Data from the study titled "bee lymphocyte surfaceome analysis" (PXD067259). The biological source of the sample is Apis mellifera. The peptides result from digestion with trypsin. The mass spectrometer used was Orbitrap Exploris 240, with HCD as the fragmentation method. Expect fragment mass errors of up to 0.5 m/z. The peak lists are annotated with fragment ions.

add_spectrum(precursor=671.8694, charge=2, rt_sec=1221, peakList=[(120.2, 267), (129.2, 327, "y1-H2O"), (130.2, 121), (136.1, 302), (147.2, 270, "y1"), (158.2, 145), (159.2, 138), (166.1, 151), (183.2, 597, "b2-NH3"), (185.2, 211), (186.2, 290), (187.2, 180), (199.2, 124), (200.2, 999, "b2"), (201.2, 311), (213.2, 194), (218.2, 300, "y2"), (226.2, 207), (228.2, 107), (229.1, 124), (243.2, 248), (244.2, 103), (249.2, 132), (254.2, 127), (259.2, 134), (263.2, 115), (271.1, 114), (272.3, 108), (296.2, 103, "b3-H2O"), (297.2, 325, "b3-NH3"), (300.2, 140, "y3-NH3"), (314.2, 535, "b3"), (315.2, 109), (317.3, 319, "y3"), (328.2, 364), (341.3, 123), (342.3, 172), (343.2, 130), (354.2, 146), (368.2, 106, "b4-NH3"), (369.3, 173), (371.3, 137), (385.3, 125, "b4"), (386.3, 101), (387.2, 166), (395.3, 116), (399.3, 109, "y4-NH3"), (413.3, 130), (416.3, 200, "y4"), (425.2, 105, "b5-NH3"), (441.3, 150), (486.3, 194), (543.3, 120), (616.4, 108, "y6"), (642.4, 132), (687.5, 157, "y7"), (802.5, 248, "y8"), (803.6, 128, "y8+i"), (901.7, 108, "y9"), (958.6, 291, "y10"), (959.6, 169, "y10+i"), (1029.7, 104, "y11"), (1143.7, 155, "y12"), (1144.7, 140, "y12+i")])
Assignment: AQNAGVDASLVVAK (secure)
Chemical formula: C57H99N17O20 | Theoretical neutral mass: 1341.7252 Da | Share of listed intensity explained: 49% | Bond coverage: 11 of 13 | From protein: Heat shock protein 60A (409384, A0A7M7R753) | Observed mass: 1341.724 Da